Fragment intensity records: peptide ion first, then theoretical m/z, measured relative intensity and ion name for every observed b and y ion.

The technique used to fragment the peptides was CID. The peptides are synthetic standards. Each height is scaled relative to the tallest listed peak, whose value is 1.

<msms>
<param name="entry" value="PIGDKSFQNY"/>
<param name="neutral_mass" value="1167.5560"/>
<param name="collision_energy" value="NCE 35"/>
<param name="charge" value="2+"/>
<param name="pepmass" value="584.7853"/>
<mzs>958.427 873.446 494.248 211.144 296.124 383.193 511.287 745.388 786.378 1071.510 437.227 901.405 987.489 182.081 424.183 536.259 571.251 598.320 658.283 268.166</mzs>
<intensities>1.00 0.44 0.33 0.18 0.16 0.15 0.10 0.10 0.10 0.07 0.05 0.04 0.04 0.03 0.03 0.03 0.03 0.03 0.03 0.02</intensities>
<ion>"y8" "b8" "b9 2+" "b2" "y2" "b4" "b5" "b7" "y6" "y9" "b8 2+" "y7" "b9" "y1" "y3" "y9 2+" "y4" "b6" "y5" "b3"</ion>
</msms>

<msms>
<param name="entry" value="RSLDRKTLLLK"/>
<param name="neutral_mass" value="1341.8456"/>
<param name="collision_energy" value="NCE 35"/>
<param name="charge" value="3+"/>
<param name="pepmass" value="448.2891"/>
<mzs>598.877 436.308 542.335 472.251 147.113 486.365 429.251 260.197 314.680 550.364 587.413 593.880 715.508</mzs>
<intensities>1.00 0.18 0.18 0.12 0.05 0.05 0.04 0.03 0.02 0.02 0.01 0.01 0.01</intensities>
<ion>"b10 2+" "y7 2+" "b9 2+" "b4" "y1" "y4" "b7 2+" "y2" "b5 2+" "y9 2+" "y5" "y10 2+" "y6"</ion>
</msms>

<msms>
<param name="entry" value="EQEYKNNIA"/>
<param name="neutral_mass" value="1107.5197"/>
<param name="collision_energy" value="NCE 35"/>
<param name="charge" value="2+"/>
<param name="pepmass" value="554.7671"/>
<mzs>510.243 722.383 851.426 453.701 258.108 431.225 906.395 203.139 387.151 426.217 559.320</mzs>
<intensities>1.00 0.12 0.12 0.07 0.05 0.05 0.05 0.02 0.02 0.02 0.02</intensities>
<ion>"b8 2+" "y6" "y7" "b7 2+" "b2" "y4" "b7" "y2" "b3" "y7 2+" "y5"</ion>
</msms>

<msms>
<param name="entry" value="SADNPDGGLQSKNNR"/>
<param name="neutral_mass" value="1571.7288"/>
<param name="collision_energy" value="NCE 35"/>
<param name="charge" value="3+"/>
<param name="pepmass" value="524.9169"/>
<mzs>707.837 593.302 650.324 388.146 487.262 159.076 274.103 458.752 544.776 699.816 373.699 430.241 309.670 743.356</mzs>
<intensities>1.00 0.94 0.24 0.10 0.08 0.04 0.04 0.03 0.03 0.03 0.02 0.02 0.01 0.01</intensities>
<ion>"y13 2+" "y11 2+" "y12 2+" "b4" "y9 2+" "b2" "b3" "y8 2+" "y10 2+" "b14 2+" "y6 2+" "y7 2+" "y5 2+" "y14 2+"</ion>
</msms>

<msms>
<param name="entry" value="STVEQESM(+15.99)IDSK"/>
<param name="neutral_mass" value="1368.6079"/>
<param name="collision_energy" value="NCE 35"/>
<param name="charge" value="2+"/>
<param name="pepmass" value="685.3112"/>
<mzs>696.323 591.271 825.366 953.424 1082.467 349.172 1021.451 1136.478 462.256 234.145 674.299 609.291 908.367 417.198 545.257 1181.535 1223.510 541.737 761.331 477.216 641.795 288.155</mzs>
<intensities>1.00 0.98 0.95 0.94 0.89 0.59 0.49 0.48 0.47 0.31 0.30 0.27 0.26 0.25 0.19 0.19 0.12 0.10 0.10 0.08 0.06 0.05</intensities>
<ion>"y6" "y10 2+" "y7" "y8" "y9" "y3" "b9" "b10" "y4" "y2" "b6" "y5" "b8" "b4" "b5" "y10" "b11" "y9 2+" "b7" "y8 2+" "y11 2+" "b3"</ion>
</msms>

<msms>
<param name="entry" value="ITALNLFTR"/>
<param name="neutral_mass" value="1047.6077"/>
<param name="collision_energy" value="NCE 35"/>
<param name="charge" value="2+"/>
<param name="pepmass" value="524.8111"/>
<mzs>834.483 650.362 423.235 763.446 215.139 268.663 536.319 935.531 276.167 399.260 468.269 286.176 626.387 513.303 417.745 773.456 175.119 874.503 382.227</mzs>
<intensities>1.00 0.48 0.33 0.26 0.22 0.16 0.16 0.16 0.10 0.10 0.10 0.07 0.07 0.06 0.05 0.04 0.03 0.02 0.01</intensities>
<ion>"y7" "y5" "y3" "y6" "b2" "y4 2+" "y4" "y8" "y2" "b4" "y8 2+" "b3" "b6" "b5" "y7 2+" "b7" "y1" "b8" "y6 2+"</ion>
</msms>

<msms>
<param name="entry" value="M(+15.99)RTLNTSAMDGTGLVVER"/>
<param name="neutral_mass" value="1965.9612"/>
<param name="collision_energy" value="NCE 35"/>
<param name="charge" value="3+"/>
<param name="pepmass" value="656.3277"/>
<mzs>502.298 672.404 782.877 733.366 403.230 569.255 648.290 832.420 773.452 891.435 615.382 830.473 896.932 910.470 597.766 945.500 538.774 781.896 304.162 511.742 725.354 446.221 574.292 617.808 632.318 668.332 676.800 820.398 518.276 1076.541 410.703 415.740 367.187 387.229 473.254 1022.476 1137.503 251.653 316.663 405.191 1147.578</mzs>
<intensities>1.00 0.80 0.69 0.62 0.61 0.61 0.54 0.49 0.46 0.39 0.36 0.34 0.33 0.33 0.31 0.30 0.28 0.25 0.21 0.21 0.20 0.18 0.18 0.18 0.18 0.16 0.15 0.15 0.11 0.10 0.08 0.08 0.07 0.05 0.05 0.05 0.05 0.02 0.02 0.02 0.02</intensities>
<ion>"y4" "y6" "b15 2+" "b6" "y3" "b10 2+" "b12 2+" "y16 2+" "y7" "b8" "y5" "y8" "b17 2+" "y17 2+" "b11 2+" "y9" "y10 2+" "y15 2+" "y2" "b9 2+" "y14 2+" "b8 2+" "y11 2+" "y12 2+" "b5" "y13 2+" "b13 2+" "b7" "b4" "y10" "b7 2+" "y8 2+" "b6 2+" "y7 2+" "y9 2+" "b9" "b10" "y4 2+" "b5 2+" "b3" "y11"</ion>
</msms>

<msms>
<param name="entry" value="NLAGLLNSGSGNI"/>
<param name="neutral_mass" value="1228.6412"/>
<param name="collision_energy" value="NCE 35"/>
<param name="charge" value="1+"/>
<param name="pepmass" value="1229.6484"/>
<mzs>1098.554 648.295 1002.521 783.436 696.404 984.511 761.379 927.489 582.361 840.457 534.252 874.463 1115.605 447.220 931.484</mzs>
<intensities>1.00 0.51 0.49 0.28 0.23 0.22 0.14 0.14 0.09 0.09 0.08 0.06 0.06 0.05 0.03</intensities>
<ion>"b12" "y7" "y11" "b8" "b7" "b11" "y8" "b10" "b6" "b9" "y6" "y9" "y12" "y5" "y10"</ion>
</msms>

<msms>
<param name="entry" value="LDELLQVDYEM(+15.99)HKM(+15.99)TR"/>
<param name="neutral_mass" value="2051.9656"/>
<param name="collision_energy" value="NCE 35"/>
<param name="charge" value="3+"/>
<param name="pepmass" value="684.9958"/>
<mzs>791.871 735.329 912.935 848.413 671.300 970.448 564.252 621.766 471.245 584.329 358.161 229.118 811.456 712.388 926.483 1127.497 423.202 939.934 418.199 482.721</mzs>
<intensities>1.00 0.74 0.54 0.38 0.37 0.22 0.19 0.18 0.16 0.15 0.14 0.08 0.05 0.04 0.03 0.03 0.02 0.02 0.01 0.01</intensities>
<ion>"y12 2+" "y11 2+" "y14 2+" "y13 2+" "y10 2+" "y15 2+" "y8 2+" "y9 2+" "b4" "b5" "b3" "b2" "b7" "b6" "b8" "y8" "y3" "b15 2+" "y6 2+" "y7 2+"</ion>
</msms>

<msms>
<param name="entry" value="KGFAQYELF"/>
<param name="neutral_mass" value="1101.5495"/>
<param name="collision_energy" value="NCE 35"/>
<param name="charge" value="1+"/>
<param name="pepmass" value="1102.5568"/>
<mzs>937.478 824.394 695.351 532.288 404.229 974.462 571.276 699.335</mzs>
<intensities>1.00 0.36 0.18 0.06 0.04 0.04 0.02 0.01</intensities>
<ion>"b8" "b7" "b6" "b5" "b4" "y8" "y4" "y5"</ion>
</msms>

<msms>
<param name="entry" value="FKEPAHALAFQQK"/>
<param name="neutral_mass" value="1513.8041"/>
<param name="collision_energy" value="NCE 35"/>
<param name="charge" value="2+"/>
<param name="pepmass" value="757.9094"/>
<mzs>1110.605 405.213 684.375 1239.648 734.420 1240.647 805.457 555.806 621.336 620.328 710.362 942.516 965.520 1112.589 550.298 894.483 276.171 684.857 556.798 573.303 471.761 781.399 1013.553 1368.706 275.171 403.230 447.745 483.264 355.685 502.266</mzs>
<intensities>1.00 0.36 0.24 0.22 0.21 0.21 0.20 0.19 0.19 0.18 0.16 0.15 0.15 0.15 0.14 0.14 0.12 0.12 0.09 0.09 0.07 0.07 0.06 0.04 0.03 0.02 0.02 0.02 0.01 0.01</intensities>
<ion>"y10" "b3" "y12 2+" "y11" "y6" "b11" "y7" "y10 2+" "y5" "y11 2+" "b6" "y8" "b9" "b10" "y4" "b8" "b2" "b12 2+" "b10 2+" "b5" "y8 2+" "b7" "y9" "b12" "y2" "y3" "b8 2+" "b9 2+" "b6 2+" "b4"</ion>
</msms>